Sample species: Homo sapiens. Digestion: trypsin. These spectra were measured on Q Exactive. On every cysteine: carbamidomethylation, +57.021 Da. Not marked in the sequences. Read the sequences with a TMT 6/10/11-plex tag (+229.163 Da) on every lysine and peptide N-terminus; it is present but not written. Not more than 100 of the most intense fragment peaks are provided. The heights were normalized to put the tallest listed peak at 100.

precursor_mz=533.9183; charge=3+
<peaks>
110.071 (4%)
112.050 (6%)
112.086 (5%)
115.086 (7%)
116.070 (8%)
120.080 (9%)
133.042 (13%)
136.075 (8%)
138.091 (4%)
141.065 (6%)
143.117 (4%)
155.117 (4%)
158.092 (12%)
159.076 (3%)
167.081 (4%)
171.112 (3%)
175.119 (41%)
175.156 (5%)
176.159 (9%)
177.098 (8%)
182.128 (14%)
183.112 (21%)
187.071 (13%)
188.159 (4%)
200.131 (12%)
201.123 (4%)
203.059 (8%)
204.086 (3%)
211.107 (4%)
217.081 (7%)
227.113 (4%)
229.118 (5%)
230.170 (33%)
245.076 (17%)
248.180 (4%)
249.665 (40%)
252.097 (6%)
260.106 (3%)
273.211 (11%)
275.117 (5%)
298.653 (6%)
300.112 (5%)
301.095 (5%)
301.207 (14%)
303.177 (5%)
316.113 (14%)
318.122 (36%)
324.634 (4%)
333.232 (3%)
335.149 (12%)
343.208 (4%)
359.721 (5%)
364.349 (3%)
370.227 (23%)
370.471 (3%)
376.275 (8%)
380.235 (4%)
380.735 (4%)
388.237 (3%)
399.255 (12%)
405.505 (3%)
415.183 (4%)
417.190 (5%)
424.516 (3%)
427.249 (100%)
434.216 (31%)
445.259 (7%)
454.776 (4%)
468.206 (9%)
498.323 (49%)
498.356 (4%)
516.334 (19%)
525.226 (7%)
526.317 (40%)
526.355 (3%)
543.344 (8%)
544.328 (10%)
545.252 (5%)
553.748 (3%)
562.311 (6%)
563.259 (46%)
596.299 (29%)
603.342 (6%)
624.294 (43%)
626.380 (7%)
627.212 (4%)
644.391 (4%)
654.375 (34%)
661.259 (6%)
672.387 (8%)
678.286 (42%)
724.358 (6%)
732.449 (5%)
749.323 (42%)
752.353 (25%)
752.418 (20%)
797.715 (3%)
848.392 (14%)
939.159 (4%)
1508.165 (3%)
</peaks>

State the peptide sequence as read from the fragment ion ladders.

At charge 3+, a precursor m/z of 533.9183 gives a neutral mass of 1598.733 Da.

From the C-terminus, the y series, with water plus one proton (19.018) as its origin:
y1 175.119: +156.101 = R
y2 335.149: +160.030 = C(+57.02)
y3 434.216: +99.067 = V
y4 563.259: +129.043 = E
y5 678.286: +115.027 = D
y6 749.323: +71.037 = A
y7 848.392: +99.069 = V
The last y ion falls 751.35 short of MH+, which corresponds to an unresolved gap

b series, N-terminal end first, starting from the mass of a proton (1.007):
b1 301.207: +300.200 = A with the terminal +229.16
b2 468.206: +166.999 = S(+79.97)
b3 525.226: +57.020 = G
b4 624.294: +99.068 = V
b5 752.353: +128.059 = Q

The spectrum is assigned to AS[Phospho]GVQVADEVCR, calculated mass 1598.733 Da.

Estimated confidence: 99%
Ions assigned: 112.086 [imm(R-NH3)] | 133.042 [imm(C(cam))] | 143.117 [int(VA-CO)] | 158.092 [y1-NH3] | 159.076 [int(AD-CO)] | 171.112 [int(VA)] | 175.119 [y1] | 187.071 [int(AD)] | 201.123 [int(EV-CO)] | 211.107 [int(EV-H2O)] | 217.081 [int(DE-CO)] | 229.118 [int(EV)] | 230.170 [cleaved tag] | 245.076 [int(DE)] | 260.106 [int(VC)] | 273.211 [a1] | 301.207 [b1] | 316.113 [int(ADE)] | 318.122 [y2-NH3] | 335.149 [y2] | 370.227 [b2-H3PO4] | 415.183 [int(VADE)] | 417.190 [y3-NH3] | 427.249 [b3-H3PO4] | 434.216 [y3] | 468.206 [b2] | 525.226 [b3] | 526.317 [b4-H3PO4] | 545.252 [y4-H2O] | 563.259 [y4] | 596.299 [a4] | 624.294 [b4] | 654.375 [b5-H3PO4] | 661.259 [y5-NH3] | 678.286 [y5] | 724.358 [a5] | 749.323 [y6] | 752.353 [b5] | 848.392 [y7]